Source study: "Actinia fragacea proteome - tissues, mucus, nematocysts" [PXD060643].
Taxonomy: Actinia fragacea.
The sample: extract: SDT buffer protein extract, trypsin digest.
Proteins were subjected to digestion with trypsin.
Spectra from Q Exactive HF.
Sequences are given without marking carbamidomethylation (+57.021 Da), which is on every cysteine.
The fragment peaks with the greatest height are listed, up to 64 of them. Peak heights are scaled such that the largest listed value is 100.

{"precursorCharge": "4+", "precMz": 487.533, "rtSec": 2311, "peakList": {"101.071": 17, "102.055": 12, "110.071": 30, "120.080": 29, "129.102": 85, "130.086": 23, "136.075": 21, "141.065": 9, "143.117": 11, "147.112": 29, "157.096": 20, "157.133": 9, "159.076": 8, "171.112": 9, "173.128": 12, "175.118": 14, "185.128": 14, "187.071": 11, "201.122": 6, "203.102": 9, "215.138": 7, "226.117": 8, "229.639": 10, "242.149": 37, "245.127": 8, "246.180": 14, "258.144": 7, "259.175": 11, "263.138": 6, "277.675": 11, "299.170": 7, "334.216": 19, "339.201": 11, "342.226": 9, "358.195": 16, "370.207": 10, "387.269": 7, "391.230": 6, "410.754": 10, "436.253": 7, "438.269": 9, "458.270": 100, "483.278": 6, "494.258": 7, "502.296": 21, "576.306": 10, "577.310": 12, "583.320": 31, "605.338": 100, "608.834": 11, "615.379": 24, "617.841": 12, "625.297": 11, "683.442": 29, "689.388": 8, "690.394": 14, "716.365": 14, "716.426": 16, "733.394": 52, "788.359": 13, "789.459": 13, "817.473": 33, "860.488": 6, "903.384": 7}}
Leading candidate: QVKPFIEEGVHPQIVVK
How sure: good
Formula: C91H147N23O24 | Theoretical neutral mass: 1946.0989 Da | Bond coverage: 7 of 16 | Protein: T-complex protein 1 subunit eta (LOC116302200, A0A6P8IK41) | Position in protein: 106-122 | Neutral mass: 1946.103 Da
Ions assigned: 129.102 (y1-H2O) | 583.320 (b5-NH3) | 110.071 (Imm-H) | 120.080 (Imm-F) | 147.112 (y1) | 683.442 (y6) | 130.086 (y1-NH3) | 101.071 (a1) | 246.180 (y2) | 617.841 (y11 2+) | 102.055 (Imm-E) | 173.128 (y3 2+) | 608.834 (y11-H2O 2+) | 339.201 (b3-NH3) | 410.754 (y7 2+) | 438.269 (int. PQIV) | 342.226 (y6 2+) | 436.253 (b4-NH3) | 860.488 (y15 2+) | 483.278 (p-NH3 4+)